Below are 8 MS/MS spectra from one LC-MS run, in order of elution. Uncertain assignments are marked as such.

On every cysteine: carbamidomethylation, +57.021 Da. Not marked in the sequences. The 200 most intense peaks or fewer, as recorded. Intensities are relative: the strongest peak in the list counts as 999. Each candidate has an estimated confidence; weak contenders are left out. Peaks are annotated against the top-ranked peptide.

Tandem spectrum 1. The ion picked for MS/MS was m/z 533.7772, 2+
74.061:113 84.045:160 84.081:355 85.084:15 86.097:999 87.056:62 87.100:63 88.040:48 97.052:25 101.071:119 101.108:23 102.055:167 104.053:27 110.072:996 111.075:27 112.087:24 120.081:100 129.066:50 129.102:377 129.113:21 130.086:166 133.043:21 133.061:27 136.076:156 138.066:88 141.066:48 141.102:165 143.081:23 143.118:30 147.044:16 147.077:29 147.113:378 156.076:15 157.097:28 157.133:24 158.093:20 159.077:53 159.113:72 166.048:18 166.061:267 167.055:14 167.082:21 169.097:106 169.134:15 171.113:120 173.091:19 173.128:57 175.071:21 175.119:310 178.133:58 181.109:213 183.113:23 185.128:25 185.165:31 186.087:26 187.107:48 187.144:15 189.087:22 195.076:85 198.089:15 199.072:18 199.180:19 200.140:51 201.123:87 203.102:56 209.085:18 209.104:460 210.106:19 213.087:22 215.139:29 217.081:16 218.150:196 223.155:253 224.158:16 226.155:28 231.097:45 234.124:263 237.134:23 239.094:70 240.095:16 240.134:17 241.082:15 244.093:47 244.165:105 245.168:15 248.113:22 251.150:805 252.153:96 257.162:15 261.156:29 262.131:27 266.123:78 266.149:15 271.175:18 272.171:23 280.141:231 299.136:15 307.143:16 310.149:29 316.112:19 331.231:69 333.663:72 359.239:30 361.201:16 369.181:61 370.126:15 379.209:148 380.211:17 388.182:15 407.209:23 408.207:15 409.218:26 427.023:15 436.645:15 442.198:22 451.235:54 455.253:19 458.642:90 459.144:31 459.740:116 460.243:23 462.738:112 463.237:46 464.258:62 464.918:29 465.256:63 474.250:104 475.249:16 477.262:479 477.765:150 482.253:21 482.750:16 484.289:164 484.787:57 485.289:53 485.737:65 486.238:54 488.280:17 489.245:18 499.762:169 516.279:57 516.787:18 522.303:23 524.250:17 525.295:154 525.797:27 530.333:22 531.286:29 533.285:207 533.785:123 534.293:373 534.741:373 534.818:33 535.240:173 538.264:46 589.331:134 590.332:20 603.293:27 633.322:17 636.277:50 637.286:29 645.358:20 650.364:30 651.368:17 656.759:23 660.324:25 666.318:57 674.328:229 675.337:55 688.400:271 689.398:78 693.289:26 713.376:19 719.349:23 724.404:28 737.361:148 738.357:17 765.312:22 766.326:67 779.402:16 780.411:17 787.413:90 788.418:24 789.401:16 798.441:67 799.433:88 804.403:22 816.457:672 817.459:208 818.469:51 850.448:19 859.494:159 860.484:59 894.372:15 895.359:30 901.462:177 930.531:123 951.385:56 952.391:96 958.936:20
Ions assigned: Imm-E-H2O (84.05); Imm-L/I (86.10); Imm-L/I iso1 (87.10); Imm-E (102.06); Imm-M (104.05); Imm-H (110.07); Imm-H iso1 (111.08); Imm-R-NH3 (112.09); Imm-R (129.11); b2 (143.08); y1-NH3 (158.09); y1 (175.12); b3-H2O (262.13); b3 (280.14); y8 2+ (462.74); y8 2+ iso1 (463.24); b5 (464.26); y4 (474.25); y4 iso1 (475.25); y5 (603.29); y6 (674.33); y6 iso1 (675.34); y7 (787.41); y7 iso1 (788.42)
Hits:
  AAHIAEPAMR (confidence 0.70)
Measured neutral mass: 1065.540 Da

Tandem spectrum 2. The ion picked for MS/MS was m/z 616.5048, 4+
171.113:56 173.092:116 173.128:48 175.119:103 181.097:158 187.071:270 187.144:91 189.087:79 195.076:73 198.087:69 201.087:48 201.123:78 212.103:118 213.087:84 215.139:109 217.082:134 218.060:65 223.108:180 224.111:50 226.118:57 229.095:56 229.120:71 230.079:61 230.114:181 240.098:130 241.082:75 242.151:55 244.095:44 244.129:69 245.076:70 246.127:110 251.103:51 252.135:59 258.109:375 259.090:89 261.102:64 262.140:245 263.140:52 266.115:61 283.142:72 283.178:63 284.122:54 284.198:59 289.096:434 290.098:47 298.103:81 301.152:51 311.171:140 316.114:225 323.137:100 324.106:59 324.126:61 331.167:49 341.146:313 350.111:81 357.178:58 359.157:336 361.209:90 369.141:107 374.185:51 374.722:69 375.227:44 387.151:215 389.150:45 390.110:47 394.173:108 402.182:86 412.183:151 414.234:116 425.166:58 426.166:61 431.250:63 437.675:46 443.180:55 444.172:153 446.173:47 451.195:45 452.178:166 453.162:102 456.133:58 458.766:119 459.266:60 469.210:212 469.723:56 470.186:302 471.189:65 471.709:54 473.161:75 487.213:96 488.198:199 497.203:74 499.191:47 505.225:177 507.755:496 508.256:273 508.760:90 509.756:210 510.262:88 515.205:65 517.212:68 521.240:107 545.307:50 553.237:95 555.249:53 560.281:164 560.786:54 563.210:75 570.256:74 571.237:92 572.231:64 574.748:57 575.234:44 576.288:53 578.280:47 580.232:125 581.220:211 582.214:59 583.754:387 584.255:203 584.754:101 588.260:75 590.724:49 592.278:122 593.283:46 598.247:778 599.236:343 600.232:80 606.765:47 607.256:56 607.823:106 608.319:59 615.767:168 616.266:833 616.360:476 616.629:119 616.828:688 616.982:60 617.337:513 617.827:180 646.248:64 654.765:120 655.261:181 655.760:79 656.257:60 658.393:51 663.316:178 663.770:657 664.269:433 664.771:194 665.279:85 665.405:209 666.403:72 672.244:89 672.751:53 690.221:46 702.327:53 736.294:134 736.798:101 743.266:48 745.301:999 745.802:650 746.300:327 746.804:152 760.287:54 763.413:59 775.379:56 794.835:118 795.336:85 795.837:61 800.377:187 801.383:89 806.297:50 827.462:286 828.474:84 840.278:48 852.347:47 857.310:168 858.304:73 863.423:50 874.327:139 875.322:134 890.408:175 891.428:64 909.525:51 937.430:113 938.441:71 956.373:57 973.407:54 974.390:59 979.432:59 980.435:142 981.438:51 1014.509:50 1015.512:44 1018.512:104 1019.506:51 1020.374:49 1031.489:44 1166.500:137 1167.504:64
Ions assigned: GGD internal (230.08); y2-H2O (244.13); a3 (261.10); y2 (262.14); y2 iso1 (263.14); b3 (289.10); b3 iso1 (290.10); y3 (361.21); a4 (374.19); CID internal (389.15); CGGD internal (390.11); b4 (402.18); GCID internal (446.17); DENN internal (473.16); y13 3+ (497.20); b5-H2O (499.19); b5 (517.21); y4 (521.24); y10 2+ (555.25); y11-H2O 2+ (574.75); y11-NH3 2+ (575.23); y11 2+ (583.75); y11 2+ iso1 (584.26); y11 2+ iso2 (584.75); y5 (592.28); y5 iso1 (593.28); b6 (646.25); y12-H2O 2+ (654.77); y12-NH3 2+ (655.26); y12-NH3 2+ iso1 (655.76); y12-NH3 2+ iso2 (656.26); y6 (663.32); y12 2+ (663.77); y12 2+ iso1 (664.27); y12 2+ iso2 (664.77); y12 2+ iso3 (665.28); y13-H2O 2+ (736.29); y13-H2O 2+ iso1 (736.80); b7-NH3 (743.27); y13 2+ (745.30); y13 2+ iso1 (745.80); y13 2+ iso2 (746.30); y13 2+ iso3 (746.80); b7 (760.29); y14 2+ (794.84); y14 2+ iso1 (795.34); y14 2+ iso2 (795.84); y7 (800.38); y7 iso1 (801.38); b8-NH3 (857.31); b8 (874.33); y8 (937.43); y8 iso1 (938.44); b9-NH3 (956.37); b9 (973.41); y11 (1166.50); y11 iso1 (1167.50)
Hits:
  AGCIDENNVYCGGDHHAACVDK at M+1 (confidence 0.99)
Mods: only the fixed ones | Measured neutral mass: 2461.990 Da (M+1 peak)

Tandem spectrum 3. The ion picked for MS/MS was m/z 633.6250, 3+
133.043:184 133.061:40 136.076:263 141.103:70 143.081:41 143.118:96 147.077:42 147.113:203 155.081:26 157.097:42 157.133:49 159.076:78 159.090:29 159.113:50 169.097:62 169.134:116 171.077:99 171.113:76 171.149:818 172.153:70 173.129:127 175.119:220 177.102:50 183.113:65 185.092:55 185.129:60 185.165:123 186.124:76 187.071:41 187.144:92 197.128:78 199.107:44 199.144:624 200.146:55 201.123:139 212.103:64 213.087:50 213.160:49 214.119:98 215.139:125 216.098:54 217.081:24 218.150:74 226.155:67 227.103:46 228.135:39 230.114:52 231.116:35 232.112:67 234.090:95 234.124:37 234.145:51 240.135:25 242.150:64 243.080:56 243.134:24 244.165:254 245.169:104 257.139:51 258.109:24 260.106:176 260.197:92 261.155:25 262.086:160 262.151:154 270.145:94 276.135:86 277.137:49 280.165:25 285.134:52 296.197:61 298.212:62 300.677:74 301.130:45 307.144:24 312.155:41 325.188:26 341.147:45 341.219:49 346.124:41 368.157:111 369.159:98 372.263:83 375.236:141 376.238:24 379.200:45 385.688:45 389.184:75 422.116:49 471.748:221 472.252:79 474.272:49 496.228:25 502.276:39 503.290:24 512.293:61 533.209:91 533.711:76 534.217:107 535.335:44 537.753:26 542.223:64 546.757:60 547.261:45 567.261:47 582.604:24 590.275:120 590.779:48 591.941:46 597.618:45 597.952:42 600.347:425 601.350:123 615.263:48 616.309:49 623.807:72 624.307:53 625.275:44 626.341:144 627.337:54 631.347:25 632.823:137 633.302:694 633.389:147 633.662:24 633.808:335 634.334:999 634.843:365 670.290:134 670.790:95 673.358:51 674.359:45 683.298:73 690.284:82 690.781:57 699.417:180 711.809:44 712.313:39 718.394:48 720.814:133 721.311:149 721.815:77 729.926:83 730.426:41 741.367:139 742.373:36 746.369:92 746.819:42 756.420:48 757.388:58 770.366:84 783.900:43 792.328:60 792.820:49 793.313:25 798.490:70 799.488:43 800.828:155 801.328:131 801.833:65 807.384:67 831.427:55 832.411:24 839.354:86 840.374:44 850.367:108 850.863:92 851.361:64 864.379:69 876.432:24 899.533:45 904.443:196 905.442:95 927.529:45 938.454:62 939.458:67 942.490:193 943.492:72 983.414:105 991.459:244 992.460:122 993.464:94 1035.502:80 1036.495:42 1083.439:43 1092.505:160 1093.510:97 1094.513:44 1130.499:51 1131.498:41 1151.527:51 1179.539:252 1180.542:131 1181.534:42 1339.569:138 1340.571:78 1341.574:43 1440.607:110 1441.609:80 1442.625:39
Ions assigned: Imm-C(cam) (133.04); Imm-Y (136.08); a2 (171.15); a2 iso1 (172.15); y1 (175.12); b2 (199.14); b2 iso1 (200.15); y2 (262.15); b3 (298.21); y3 (375.24); y3 iso1 (376.24); CTC internal (422.12); y8 2+ (496.23); y4 (512.29); y9-H2O 2+ (537.75); y9 2+ (546.76); y9 2+ iso1 (547.26); y10 2+ (590.28); y10 2+ iso1 (590.78); y5 (626.34); y11 2+ (670.29); y11 2+ iso1 (670.79); y12-H2O 2+ (711.81); y12-H2O 2+ iso1 (712.31); y12 2+ (720.81); y12 2+ iso1 (721.31); y12 2+ iso2 (721.82); y6 (741.37); y6 iso1 (742.37); y13 2+ (800.83); y13 2+ iso1 (801.33); y13 2+ iso2 (801.83); y14 2+ (850.37); y14 2+ iso1 (850.86); y14 2+ iso2 (851.36); y8 (991.46); y8 iso1 (992.46); y8 iso2 (993.46); y9 (1092.51); y9 iso1 (1093.51); y9 iso2 (1094.51); y10 (1179.54); y10 iso1 (1180.54); y11 (1339.57); y11 iso1 (1340.57); y11 iso2 (1341.57); y12 (1440.61); y12 iso1 (1441.61)
Hits:
  VVVCTCSTSYDNHLSR at M+1 (confidence 0.99)
Mods: only the fixed ones | Measured neutral mass: 1897.853 Da (M+1 peak)

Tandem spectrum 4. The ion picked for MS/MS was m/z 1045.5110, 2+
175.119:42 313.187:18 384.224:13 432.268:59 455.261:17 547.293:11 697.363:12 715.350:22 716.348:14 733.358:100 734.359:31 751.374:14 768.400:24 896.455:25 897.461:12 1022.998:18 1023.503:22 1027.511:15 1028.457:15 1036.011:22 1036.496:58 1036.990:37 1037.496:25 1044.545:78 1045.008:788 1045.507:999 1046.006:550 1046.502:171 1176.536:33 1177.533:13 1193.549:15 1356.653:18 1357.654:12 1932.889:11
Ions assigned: y1 (175.12); b3 (313.19); b4 (384.22); y3 (432.27); b5 (455.26); y4 (547.29); b7 (697.36); y6-H2O (715.35); y6-H2O iso1 (716.35); y6 (733.36); y6 iso1 (734.36); b8-NH3 (751.37); b8 (768.40); b9 (896.46); b9 iso1 (897.46); parent-NH3 2+ (1036.50); parent-NH3 2+ iso1 (1036.99); parent-NH3 2+ iso2 (1037.50); parent 2+ (1045.01); parent 2+ iso1 (1045.51); parent 2+ iso2 (1046.01); parent 2+ iso3 (1046.50); y10-NH3 (1176.54); y10-NH3 iso1 (1177.53); y10 (1193.55); b13 (1356.65); b13 iso1 (1357.65)
Hits:
  ALQAAQNAQPFTDGEDTRR at M+1 (confidence 0.99)
Mods: none | Measured neutral mass: 2089.007 Da (M+1 peak)

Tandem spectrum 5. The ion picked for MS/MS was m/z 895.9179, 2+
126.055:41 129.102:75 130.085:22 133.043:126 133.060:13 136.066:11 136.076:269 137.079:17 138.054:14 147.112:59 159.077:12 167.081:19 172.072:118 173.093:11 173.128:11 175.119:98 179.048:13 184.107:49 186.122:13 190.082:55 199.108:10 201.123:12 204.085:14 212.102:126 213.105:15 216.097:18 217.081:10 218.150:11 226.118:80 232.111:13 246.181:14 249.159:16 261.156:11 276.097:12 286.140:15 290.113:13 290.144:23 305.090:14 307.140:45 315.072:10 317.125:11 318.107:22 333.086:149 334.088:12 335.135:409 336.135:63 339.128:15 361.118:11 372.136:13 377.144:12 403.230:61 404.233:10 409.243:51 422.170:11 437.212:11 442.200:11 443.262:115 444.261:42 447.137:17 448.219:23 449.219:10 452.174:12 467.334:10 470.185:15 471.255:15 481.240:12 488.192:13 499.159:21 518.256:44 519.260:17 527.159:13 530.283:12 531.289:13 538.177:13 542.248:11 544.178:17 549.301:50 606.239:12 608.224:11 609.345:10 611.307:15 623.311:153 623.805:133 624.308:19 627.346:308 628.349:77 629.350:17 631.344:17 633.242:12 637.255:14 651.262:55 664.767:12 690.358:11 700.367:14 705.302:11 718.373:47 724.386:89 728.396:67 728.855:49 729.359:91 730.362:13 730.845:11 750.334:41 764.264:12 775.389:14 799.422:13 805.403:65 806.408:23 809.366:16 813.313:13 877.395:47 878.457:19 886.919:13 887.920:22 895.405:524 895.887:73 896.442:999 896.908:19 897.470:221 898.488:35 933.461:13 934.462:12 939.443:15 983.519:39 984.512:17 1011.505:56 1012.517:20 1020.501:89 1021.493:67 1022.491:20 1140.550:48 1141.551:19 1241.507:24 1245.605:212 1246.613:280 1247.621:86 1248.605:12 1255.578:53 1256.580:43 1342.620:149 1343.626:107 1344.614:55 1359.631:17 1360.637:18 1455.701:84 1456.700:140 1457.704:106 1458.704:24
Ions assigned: y1-H2O (129.10); y1-NH3 (130.09); Imm-Y (136.08); Imm-Y iso1 (137.08); y1 (147.11); b2 (172.07); y2-NH3 (201.12); y2 (218.15); TPS internal (286.14); a3 (307.14); b3-H2O (317.13); b3-NH3 (318.11); b3 (335.14); b3 iso1 (336.14); y4 (443.26); y4 iso1 (444.26); SDED internal (447.14); b4 (448.22); b4 iso1 (449.22); PSPQA internal (481.24); y6-H2O (609.35); y6 (627.35); y6 iso1 (628.35); y6 iso2 (629.35); b6-NH3 (633.24); y7 (728.40); y8 (799.42); y10 (1011.51); y10 iso1 (1012.52); y11 (1140.55); y11 iso1 (1141.55); y12 (1255.58); y12 iso1 (1256.58); y13 (1342.62); y13 iso1 (1343.63); y14 (1455.70); y14 iso1 (1456.70); y14 iso2 (1457.70); y14 iso3 (1458.70)
Hits:
  NGYLSDEDPATPSPQAK at M+1 (confidence 0.99)
Mods: none | Measured neutral mass: 1789.821 Da (M+1 peak)

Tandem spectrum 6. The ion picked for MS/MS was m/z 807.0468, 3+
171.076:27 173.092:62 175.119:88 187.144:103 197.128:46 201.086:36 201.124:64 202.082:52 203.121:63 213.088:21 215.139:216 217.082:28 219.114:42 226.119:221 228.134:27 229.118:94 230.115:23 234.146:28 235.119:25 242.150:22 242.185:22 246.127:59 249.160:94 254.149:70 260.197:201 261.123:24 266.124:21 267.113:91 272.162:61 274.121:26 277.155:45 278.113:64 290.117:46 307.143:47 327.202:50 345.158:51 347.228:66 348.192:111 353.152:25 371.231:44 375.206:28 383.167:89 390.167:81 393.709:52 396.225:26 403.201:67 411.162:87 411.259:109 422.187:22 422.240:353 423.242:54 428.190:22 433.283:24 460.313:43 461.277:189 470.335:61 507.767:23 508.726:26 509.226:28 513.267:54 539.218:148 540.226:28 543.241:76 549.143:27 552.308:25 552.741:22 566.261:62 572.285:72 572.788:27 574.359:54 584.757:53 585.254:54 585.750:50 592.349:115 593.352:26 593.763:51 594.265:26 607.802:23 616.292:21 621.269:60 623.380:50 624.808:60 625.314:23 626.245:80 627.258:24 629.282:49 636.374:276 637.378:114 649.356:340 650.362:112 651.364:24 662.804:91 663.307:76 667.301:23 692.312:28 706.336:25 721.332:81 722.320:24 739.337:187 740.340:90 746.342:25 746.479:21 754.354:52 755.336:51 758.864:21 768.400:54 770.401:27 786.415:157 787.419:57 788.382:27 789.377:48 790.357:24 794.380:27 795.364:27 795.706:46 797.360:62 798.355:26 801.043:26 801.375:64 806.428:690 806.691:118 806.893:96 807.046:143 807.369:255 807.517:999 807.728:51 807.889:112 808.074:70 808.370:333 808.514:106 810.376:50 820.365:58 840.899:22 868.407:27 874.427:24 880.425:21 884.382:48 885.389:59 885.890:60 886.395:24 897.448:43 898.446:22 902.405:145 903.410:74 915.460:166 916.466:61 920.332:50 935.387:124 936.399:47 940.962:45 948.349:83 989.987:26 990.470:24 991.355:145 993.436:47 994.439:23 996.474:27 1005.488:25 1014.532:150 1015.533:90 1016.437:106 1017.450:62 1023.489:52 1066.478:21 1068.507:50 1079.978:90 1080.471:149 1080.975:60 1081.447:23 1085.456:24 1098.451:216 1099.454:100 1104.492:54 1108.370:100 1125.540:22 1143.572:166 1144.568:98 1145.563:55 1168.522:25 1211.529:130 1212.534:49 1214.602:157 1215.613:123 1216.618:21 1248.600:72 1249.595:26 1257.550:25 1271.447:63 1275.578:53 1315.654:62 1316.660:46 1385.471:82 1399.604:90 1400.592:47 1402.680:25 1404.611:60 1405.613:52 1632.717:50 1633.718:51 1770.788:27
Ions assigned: y2-H2O (242.19); y2 (260.20); y3-H2O (371.23); a4 (383.17); PYE internal (390.17); y6 2+ (393.71); b4 (411.16); y8 2+ (507.77); b9 2+ (508.73); b9 2+ iso1 (509.23); b5 (539.22); b5 iso1 (540.23); b10-H2O 2+ (543.24); y4 (552.31); y9 2+ (572.29); y9 2+ iso1 (572.79); b11-H2O 2+ (593.76); b11-H2O 2+ iso1 (594.27); y10 2+ (607.80); b6 (626.25); b12-H2O 2+ (629.28); y5 (649.36); y5 iso1 (650.36); y5 iso2 (651.36); b7-H2O (721.33); b7-NH3 (722.32); b7 (739.34); b7 iso1 (740.34); y13 2+ (758.86); y6-H2O (768.40); y6 (786.42); y6 iso1 (787.42); parent-NH3 3+ (801.04); parent-NH3 3+ iso1 (801.38); b8-H2O (884.38); b16 2+ (885.39); b16 2+ iso1 (885.89); b16 2+ iso2 (886.40); y7-H2O (897.45); y7-H2O iso1 (898.45); b8 (902.41); b8 iso1 (903.41); y7 (915.46); y7 iso1 (916.47); y8 (1014.53); y8 iso1 (1015.53); b9 (1016.44); b19 2+ (1079.98); b19 2+ iso1 (1080.47); b19 2+ iso2 (1080.98); b10-H2O (1085.46); y9-H2O (1125.54); y9 (1143.57); y9 iso1 (1144.57); y9 iso2 (1145.56); y10 (1214.60); y10 iso1 (1215.61); y10 iso2 (1216.62); b12-H2O (1257.55); b12 (1275.58); y11 (1315.65); y11 iso1 (1316.66); y12 (1402.68); b13 (1404.61); b13 iso1 (1405.61); b15 (1632.72); b15 iso1 (1633.72)
Hits:
  ASDHQSLYNSTAEVEHPYEIK at M+1 (confidence 0.99)
Mods: none | Measured neutral mass: 2418.119 Da (M+1 peak)

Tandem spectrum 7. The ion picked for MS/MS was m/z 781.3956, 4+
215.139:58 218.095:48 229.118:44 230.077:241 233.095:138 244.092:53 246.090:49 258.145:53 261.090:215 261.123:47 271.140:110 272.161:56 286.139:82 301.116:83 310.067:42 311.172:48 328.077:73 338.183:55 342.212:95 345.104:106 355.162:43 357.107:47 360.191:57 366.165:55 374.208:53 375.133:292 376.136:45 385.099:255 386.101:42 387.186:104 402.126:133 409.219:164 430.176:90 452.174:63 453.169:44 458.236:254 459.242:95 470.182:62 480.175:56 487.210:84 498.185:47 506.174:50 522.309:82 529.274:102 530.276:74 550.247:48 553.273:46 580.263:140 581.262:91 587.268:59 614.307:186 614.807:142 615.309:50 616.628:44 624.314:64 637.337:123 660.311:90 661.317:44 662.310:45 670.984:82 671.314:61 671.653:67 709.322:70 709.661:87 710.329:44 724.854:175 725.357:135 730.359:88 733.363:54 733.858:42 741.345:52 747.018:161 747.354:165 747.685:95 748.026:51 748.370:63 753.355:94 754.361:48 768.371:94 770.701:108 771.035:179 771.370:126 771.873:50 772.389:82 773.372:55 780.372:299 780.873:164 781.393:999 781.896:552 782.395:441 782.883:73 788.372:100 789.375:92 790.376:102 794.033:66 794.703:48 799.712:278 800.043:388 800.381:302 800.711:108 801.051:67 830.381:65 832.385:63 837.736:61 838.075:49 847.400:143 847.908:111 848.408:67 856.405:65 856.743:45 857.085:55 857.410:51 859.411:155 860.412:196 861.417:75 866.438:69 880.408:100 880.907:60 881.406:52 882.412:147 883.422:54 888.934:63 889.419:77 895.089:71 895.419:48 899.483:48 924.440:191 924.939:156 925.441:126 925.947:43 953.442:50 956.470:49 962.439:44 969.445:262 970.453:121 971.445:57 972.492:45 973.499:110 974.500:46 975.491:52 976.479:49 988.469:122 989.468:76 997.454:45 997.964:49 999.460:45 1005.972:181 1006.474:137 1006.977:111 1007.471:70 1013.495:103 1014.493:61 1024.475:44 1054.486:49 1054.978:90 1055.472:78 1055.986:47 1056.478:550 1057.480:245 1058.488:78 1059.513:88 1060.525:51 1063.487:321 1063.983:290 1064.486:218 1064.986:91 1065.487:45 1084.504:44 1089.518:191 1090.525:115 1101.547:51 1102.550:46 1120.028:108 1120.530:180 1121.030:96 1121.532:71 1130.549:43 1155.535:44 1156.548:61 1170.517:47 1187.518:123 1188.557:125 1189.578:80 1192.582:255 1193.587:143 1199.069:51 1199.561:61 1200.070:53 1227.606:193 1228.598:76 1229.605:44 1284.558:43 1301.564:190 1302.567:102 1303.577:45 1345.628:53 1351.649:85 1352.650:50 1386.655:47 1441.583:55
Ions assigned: no ion series assigned
Hits: not identified
Measured neutral mass: 3121.553 Da

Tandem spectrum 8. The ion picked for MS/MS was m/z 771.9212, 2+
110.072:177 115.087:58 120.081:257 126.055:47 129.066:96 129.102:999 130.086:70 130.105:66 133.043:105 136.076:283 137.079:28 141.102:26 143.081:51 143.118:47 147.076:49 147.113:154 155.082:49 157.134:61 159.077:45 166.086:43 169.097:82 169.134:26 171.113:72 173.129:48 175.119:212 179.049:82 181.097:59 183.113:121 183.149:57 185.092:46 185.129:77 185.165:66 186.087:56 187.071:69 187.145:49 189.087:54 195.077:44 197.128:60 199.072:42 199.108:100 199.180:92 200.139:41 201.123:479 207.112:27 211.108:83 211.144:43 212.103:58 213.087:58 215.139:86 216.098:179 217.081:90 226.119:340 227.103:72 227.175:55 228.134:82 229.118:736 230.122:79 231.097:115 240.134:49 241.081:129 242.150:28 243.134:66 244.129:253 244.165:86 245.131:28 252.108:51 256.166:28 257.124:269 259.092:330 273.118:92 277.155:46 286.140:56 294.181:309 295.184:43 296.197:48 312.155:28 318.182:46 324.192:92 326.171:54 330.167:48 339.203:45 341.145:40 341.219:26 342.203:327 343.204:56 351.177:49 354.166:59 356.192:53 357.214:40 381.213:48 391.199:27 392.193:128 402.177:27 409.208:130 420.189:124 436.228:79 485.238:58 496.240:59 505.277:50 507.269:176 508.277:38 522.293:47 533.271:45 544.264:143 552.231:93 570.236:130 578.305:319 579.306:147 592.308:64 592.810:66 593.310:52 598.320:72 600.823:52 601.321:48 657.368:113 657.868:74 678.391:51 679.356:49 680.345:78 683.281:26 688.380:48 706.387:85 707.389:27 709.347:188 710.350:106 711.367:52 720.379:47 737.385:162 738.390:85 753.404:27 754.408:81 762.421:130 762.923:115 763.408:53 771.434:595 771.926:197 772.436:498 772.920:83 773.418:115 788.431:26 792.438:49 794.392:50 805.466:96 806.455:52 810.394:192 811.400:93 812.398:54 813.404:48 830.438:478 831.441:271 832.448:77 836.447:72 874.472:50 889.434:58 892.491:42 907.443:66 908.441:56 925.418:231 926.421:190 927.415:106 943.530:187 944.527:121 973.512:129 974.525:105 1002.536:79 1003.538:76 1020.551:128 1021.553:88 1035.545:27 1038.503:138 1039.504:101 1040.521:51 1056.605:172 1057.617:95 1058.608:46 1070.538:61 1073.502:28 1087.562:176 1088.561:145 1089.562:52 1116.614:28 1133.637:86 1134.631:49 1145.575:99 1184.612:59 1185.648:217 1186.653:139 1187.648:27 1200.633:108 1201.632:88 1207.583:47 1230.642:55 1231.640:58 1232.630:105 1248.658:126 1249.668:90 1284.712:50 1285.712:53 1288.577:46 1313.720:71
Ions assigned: Imm-H (110.07); Imm-F (120.08); y1 (166.09); a2 (201.12); b2-H2O (211.11); b2 (229.12); b2 iso1 (230.12); y2-NH3 (277.16); y2 (294.18); y2 iso1 (295.18); b3-H2O (324.19); IIN internal (341.22); b3 (342.20); b3 iso1 (343.20); NHV internal (351.18); IDK internal (357.21); y3-H2O (391.20); y3 (409.21); y4 (522.29); y10-NH3 2+ (592.31); y10-NH3 2+ iso1 (592.81); y10-NH3 2+ iso2 (593.31); y10 2+ (600.82); y10 2+ iso1 (601.32); y11 2+ (657.37); y11 2+ iso1 (657.87); a6 (678.39); b6-H2O (688.38); b6 (706.39); b6 iso1 (707.39); y6 (737.39); y6 iso1 (738.39); parent-H2O 2+ (762.42); parent-H2O 2+ iso1 (762.92); b7-NH3 (788.43); b7 (805.47); y7 (836.45); b8-H2O (874.47); b8 (892.49); y8 (973.51); b9-H2O (1002.54); b9-H2O iso1 (1003.54); b9 (1020.55); b9 iso1 (1021.55); y9-NH3 (1070.54); y9 (1087.56); y9 iso1 (1088.56); y9 iso2 (1089.56); b10-NH3 (1116.61); b10 (1133.64); b10 iso1 (1134.63); y10 (1200.63); y10 iso1 (1201.63); b11-H2O (1230.64); b11-NH3 (1231.64); b11 (1248.66); b11 iso1 (1249.67); y11 (1313.72)
Hits:
  EVIINHVSQIDKF at M+1 (confidence 0.99)
Mods: none | Measured neutral mass: 1541.828 Da (M+1 peak)

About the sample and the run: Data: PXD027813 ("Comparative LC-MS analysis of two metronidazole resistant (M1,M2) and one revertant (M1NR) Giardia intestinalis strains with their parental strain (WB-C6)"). Derived from Giardia lamblia ATCC 50803. Trophozoites grown to 80% confluence in TYI-S-33, PBS-washed pellets lysed in octyl glucopyranoside/6 M urea, reduced, alkylated, on-filter trypsin digest; label-free 150 min C18 reversed-phase gradient on Q Exactive Plus Orbitrap. Recorded for this sample: material: trophozoite cells; medium: TYI-S-33; strain: WB-C6; genotype: parental, metronidazole sensitive. Proteolysis was carried out with trypsin. Instrument: Q Exactive Plus, HCD.